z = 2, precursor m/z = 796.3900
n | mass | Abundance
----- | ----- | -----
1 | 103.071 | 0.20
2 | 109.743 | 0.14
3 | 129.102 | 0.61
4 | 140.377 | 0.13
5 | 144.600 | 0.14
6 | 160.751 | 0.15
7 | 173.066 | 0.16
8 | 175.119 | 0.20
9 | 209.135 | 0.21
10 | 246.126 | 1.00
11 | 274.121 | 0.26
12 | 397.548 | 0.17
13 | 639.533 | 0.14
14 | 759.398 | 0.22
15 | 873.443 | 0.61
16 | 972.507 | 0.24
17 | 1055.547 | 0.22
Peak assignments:
175.119 → y1
246.126 → a2
274.121 → b2
759.398 → y7
873.443 → y8
972.507 → y9
1055.547 → y10-CH4SO
Ranked matches:
#1 C(+57.02)IAQM(+15.99)VNSQAANIR - good, 90%
Mods: carbamidomethylation on C1 and oxidation on M5; Formula: C63H110N22O22S2; Calculated mass: 1590.7606 Da; Bonds covered: 5 of 13; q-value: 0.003; Neutral mass: 1590.765 Da

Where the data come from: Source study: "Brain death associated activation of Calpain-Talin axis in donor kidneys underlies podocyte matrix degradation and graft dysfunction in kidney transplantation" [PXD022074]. The sample was prepared from Homo sapiens. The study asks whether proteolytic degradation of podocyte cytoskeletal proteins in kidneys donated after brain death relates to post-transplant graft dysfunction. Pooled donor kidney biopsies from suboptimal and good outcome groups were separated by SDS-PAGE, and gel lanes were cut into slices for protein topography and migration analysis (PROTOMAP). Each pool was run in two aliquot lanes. Experimental condition: run type: fraction series; material: kidney cortex biopsy, pooled; fraction: gel slice 05. Protease for the digest: trypsin. Source instrument: Q Exactive HF.